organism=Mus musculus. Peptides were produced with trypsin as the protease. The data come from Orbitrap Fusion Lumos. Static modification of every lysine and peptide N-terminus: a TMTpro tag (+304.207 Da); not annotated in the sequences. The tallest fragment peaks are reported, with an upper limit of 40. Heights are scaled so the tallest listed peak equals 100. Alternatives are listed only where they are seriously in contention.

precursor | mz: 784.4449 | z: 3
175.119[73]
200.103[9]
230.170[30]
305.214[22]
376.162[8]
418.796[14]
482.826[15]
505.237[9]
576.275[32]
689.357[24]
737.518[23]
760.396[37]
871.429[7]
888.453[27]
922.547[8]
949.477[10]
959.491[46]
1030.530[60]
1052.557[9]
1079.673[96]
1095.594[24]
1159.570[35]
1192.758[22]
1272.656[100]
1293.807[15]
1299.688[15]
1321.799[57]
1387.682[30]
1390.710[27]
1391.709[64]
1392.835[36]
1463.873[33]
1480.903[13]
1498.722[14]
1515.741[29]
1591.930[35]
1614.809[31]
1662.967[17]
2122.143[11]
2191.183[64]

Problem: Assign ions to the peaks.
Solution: y1 (175.119), y4 (505.237), y5 (576.275), y6 (689.357), y7 (760.396), y8 (888.453), y9 (959.491), y10 (1030.530), y11 (1159.570), y12 (1272.656), y13 (1387.682), y14 (1515.741), y15 (1614.809), b1 (737.518), b2^2 (418.796), b3^2 (482.826), b4 (1079.673), b5 (1192.758), b6 (1321.799), b7 (1392.835), b8 (1463.873), b9 (1591.930), b10 (1662.967), y8-17 (871.429), y14-17 (1498.722), a6 (1293.807), int(AQ) (200.103), intact tag (305.214)

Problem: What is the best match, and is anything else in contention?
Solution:
1. KVQDLEAAQALAQSDR - 0.99

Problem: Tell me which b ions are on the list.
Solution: b1, b2, b3, b4, b5, b6, b7, b8, b9 and b10.

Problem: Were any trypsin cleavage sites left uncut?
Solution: No cut occurred after K1, so the count is 1.

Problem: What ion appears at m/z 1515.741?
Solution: The peak at m/z 1515.741 is assigned to y14, which represents the last 14 residues (QDLEAAQALAQSDR), charge 1+.